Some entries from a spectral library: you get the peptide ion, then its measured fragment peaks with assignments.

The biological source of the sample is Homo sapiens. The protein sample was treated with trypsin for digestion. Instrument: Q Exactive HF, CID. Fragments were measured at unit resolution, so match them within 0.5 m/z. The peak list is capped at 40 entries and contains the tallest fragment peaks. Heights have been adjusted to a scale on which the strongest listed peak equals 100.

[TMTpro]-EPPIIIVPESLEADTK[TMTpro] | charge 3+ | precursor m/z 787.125
- 332.24 | 23
- 333.20 | 21
- 434.30 | 19
- 451.30 | 36 = y1
- 452.20 | 16
- 484.44 | 27 = b6^2
- 534.07 | 34 = b7^2 or y7^2
- 552.38 | 27 = y2
- 556.20 | 18
- 566.32 | 13
- 569.29 | 13
- 596.42 | 16
- 597.36 | 12
- 598.36 | 15
- 638.47 | 19
- 643.52 | 11
- 647.49 | 18 = y9^2
- 649.33 | 17 = y3-H2O
- 667.39 | 28 = y3
- 720.43 | 16 = y4-H2O
- 738.35 | 50 = y4
- 739.34 | 11 = y4 iso1
- 741.44 | 15 = b4
- 742.36 | 20
- 743.41 | 14
- 769.44 | 100
- 770.44 | 18
- 775.36 | 24
- 778.65 | 16
- 812.16 | 12
- 847.44 | 16 = b13^2
- 854.49 | 13 = b5
- 867.46 | 15 = y5
- 955.30 | 70 = b15^2
- 956.05 | 24
- 967.65 | 12 = b6
- 1066.63 | 65 = b7
- 1067.70 | 61
- 1068.70 | 11
- 1293.69 | 12 = y9
Certainty: 0.99

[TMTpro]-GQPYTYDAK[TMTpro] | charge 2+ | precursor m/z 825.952
- 321.19 | 10
- 451.13 | 10 = y1 or y5^2
- 462.21 | 14 = a2
- 490.30 | 50 = b2
- 517.99 | 10
- 522.31 | 100 = y2
- 578.19 | 10
- 611.43 | 7
- 634.65 | 7
- 637.48 | 21 = y3
- 750.45 | 27 = b4
- 790.14 | 10
- 795.26 | 11
- 799.78 | 10
- 800.65 | 8
- 808.37 | 22
- 809.13 | 13
- 816.79 | 8 = precursor-H2O^2
- 817.42 | 9
- 862.40 | 7
- 901.42 | 24 = y5
- 915.78 | 8
- 998.17 | 11
- 1014.37 | 9 = b6
- 1064.48 | 12 = y6
- 1129.54 | 97 = b7
- 1130.51 | 17 = b7 iso1
- 1161.54 | 64 = y7
- 1162.49 | 8 = y7 iso1
- 1200.74 | 17 = b8
- 1289.68 | 12 = y8
- 1419.46 | 10
- 1472.72 | 9
- 1489.74 | 9
- 1490.73 | 21
- 1491.98 | 19
- 1493.73 | 23
- 1494.80 | 24
- 1495.77 | 30
- 1496.76 | 11
Certainty: 0.99